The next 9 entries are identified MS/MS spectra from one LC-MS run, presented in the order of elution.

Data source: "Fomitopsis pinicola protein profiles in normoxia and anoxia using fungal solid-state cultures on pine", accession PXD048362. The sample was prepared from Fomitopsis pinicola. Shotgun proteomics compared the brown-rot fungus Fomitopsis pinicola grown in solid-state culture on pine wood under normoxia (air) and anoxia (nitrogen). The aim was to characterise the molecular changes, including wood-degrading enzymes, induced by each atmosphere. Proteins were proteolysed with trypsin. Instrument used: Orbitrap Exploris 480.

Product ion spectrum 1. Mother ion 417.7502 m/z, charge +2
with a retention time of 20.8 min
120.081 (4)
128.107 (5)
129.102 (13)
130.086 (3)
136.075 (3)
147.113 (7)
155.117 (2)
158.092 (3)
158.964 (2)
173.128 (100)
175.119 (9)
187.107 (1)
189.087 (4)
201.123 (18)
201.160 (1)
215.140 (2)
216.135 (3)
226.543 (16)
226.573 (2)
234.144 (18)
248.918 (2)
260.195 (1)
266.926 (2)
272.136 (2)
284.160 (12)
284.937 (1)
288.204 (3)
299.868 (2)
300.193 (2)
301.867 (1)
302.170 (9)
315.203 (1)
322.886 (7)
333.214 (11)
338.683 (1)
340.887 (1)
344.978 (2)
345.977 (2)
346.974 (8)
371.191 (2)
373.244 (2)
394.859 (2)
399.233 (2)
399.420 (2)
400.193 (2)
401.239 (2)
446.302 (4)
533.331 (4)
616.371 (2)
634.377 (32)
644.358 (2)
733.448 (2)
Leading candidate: TVTSIVSK
Certainty: very high, 99%
Fragment annotation:
129.102	y1-H2O
130.086	y1-NH3
147.113	y1
173.128	a2
187.107	VS internal
189.087	TS internal
201.123	b2
215.140	y4-NH3^2
216.135	y2-H2O
234.144	y2
284.160	b3-H2O
300.193	SIV internal
302.170	b3
315.203	y3-H2O
333.214	y3
371.191	b4-H2O
401.239	VTSI internal
446.302	y4
533.331	y5
616.371	y6-H2O
634.377	y6
733.448	y7

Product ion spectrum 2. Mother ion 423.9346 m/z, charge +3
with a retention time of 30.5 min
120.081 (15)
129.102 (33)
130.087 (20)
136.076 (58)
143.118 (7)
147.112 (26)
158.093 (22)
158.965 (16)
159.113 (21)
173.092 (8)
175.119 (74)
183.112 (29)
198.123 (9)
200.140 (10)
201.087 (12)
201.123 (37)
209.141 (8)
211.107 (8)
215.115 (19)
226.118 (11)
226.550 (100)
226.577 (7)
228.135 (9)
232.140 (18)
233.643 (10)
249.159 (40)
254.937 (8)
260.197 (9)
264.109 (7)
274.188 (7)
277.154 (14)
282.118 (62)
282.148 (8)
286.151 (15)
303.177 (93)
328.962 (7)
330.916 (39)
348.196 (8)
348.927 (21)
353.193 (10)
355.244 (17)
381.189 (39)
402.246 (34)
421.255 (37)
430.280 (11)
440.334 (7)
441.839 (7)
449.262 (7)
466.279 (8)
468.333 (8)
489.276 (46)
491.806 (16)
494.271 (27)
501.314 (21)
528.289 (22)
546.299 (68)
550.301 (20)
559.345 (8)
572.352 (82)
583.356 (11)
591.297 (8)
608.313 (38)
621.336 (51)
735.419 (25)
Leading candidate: RVVLDKDALLK
Certainty: high, 90%
Fragment annotation:
120.081	b2-NH3^2
129.102	y1-H2O
130.087	y1-NH3
147.112	y1
260.197	y2
355.244	b3
440.334	a4
449.262	b8^2
468.333	b4
559.345	y5
583.356	b5
Another precursor seems to contribute: SGHVINLGSVAGR (3+, m/z 422.90): y1 175.119, y2 232.140, b3 282.118, y3 303.177, b4 381.189, y4 402.246, y5 489.276, b5 494.271, y6 546.299, b6 608.313

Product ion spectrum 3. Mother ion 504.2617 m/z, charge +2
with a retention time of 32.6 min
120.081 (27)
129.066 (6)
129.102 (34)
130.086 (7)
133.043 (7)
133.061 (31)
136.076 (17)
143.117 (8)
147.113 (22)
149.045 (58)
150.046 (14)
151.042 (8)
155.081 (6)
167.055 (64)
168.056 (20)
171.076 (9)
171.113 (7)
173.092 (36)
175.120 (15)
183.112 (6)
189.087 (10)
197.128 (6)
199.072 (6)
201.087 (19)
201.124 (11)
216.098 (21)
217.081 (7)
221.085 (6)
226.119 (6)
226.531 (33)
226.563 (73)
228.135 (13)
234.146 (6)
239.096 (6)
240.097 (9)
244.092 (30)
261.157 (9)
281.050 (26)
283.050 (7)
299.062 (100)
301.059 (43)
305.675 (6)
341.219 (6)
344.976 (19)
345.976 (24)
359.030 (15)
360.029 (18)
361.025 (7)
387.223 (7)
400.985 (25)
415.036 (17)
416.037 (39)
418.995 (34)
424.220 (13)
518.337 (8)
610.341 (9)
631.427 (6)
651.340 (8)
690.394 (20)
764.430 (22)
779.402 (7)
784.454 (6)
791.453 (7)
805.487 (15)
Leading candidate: DQLNIYNK
Certainty: high, 90%
Fragment annotation:
129.102	y1-H2O
130.086	y1-NH3
136.076	Imm-Y
147.113	y1
216.098	a2
244.092	b2
261.157	y2
424.220	y3
651.340	y5
764.430	y6

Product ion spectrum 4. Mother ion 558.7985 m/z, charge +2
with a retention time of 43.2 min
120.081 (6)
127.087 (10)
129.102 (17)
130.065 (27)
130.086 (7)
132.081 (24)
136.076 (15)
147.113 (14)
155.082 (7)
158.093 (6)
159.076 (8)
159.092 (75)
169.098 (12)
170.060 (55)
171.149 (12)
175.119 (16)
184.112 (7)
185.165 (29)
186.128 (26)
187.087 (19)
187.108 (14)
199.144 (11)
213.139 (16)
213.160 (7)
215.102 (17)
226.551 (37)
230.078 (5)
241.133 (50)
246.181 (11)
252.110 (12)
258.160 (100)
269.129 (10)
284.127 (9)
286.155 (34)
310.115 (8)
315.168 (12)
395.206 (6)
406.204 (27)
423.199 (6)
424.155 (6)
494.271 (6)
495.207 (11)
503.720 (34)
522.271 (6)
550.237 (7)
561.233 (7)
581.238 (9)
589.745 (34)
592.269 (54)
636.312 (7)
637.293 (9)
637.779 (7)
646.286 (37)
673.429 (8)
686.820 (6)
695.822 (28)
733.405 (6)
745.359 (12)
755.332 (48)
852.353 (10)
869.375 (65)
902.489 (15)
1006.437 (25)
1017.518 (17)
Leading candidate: VDDNISNIVK
Certainty: high, 90%
Fragment annotation:
129.102	y1-H2O
130.086	y1-NH3
147.113	y1
187.108	a2
215.102	b2
246.181	y2
673.429	y6
902.489	y8
1017.518	y9
Another precursor seems to contribute: WVVIGDHNYGEGSSR (3+, m/z 559.27): y1 175.119, b2 286.155, y4 406.204, y6 592.269, y7 755.332, y8 869.375, y9 1006.437

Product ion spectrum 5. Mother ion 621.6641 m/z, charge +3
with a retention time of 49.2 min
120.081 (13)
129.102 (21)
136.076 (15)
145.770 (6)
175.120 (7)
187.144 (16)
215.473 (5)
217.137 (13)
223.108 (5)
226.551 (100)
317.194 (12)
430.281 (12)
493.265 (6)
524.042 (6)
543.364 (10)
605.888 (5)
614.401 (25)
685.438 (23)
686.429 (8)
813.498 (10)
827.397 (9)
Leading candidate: MLKQYEEQQAALLAAR
Certainty: high, 90%
Fragment annotation:
136.076	Imm-Y
175.120	y1
217.137	a2
317.194	y3
430.281	y4
543.364	y5
614.401	y6
685.438	y7
813.498	y8

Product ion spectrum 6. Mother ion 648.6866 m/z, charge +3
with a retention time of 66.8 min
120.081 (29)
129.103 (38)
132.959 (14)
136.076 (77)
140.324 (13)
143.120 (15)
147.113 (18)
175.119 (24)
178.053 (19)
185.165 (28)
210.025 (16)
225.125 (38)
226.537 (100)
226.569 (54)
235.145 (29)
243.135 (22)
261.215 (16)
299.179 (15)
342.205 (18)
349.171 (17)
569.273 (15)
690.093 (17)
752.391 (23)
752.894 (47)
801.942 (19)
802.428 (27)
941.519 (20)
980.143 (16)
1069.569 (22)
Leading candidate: [Acetyl]-SLVVPEAHQQFQHILR
Certainty: high, 90%
Fragment annotation:
120.081	Imm-F
175.119	y1
225.125	b2-H2O
243.135	b2
342.205	b3
752.391	y12^2
801.942	y13^2
941.519	y7
1069.569	y8

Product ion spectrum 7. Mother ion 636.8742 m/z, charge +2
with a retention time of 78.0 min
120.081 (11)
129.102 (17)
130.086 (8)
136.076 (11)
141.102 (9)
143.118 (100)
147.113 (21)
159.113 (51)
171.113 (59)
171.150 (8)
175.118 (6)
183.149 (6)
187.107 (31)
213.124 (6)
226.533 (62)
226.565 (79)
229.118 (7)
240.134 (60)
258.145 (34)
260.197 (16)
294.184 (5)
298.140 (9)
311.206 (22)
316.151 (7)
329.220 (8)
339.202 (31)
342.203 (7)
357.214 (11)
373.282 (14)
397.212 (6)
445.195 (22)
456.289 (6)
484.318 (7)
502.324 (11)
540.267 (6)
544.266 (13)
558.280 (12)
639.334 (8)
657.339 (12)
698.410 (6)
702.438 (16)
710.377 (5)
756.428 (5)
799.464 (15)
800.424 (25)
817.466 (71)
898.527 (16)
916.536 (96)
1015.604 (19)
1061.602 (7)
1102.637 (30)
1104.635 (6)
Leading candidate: GLSVVDTVEILK
Certainty: very high, 99%
Fragment annotation:
129.102	y1-H2O
130.086	y1-NH3
143.118	a2
147.113	y1
159.113	SV-CO internal
171.113	b2
187.107	SV internal
229.118	VE internal
240.134	b3-H2O
258.145	b3
260.197	y2
298.140	VDT-H2O internal
316.151	VDT internal
329.220	a4
339.202	b4-H2O
342.203	VEI internal
357.214	b4
373.282	y3
445.195	DTVE internal
484.318	y4-H2O
502.324	y4
702.438	y6
799.464	y7-H2O
817.466	y7
898.527	y8-H2O
916.536	y8
1015.604	y9
1102.637	y10

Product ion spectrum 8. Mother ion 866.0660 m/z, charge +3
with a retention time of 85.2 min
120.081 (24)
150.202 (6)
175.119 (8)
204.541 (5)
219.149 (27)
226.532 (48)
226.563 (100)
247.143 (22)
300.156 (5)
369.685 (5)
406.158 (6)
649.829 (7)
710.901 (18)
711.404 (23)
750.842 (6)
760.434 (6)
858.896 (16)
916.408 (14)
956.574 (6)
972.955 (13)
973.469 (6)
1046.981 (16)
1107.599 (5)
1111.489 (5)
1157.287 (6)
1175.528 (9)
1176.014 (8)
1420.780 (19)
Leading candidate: VFEEFLDSESDLYNYRDDIAR
Certainty: high, 90%
Fragment annotation:
120.081	Imm-F
175.119	y1
219.149	a2
247.143	b2
300.156	DIA internal
406.158	FEE internal
649.829	y10^2
858.896	y14^2
916.408	y15^2
972.955	y16^2
1175.528	y19^2
1176.014	b19^2

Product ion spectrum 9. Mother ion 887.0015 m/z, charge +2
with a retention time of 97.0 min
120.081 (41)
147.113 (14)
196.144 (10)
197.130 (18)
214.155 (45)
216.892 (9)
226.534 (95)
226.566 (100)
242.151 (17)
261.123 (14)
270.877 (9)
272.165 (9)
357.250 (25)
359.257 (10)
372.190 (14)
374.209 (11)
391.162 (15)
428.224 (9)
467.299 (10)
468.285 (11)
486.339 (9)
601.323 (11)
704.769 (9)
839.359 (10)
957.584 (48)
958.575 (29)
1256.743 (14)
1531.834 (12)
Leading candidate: QLFGADALPYLVQPLK
Certainty: high, 90%
Fragment annotation:
120.081	Imm-F
147.113	y1
214.155	a2
242.151	b2
357.250	y3
372.190	b3-NH3
374.209	LPY internal
391.162	FGAD internal
428.224	b4-H2O
467.299	y4-H2O
468.285	y4-NH3
957.584	y8
1256.743	y11
1531.834	y14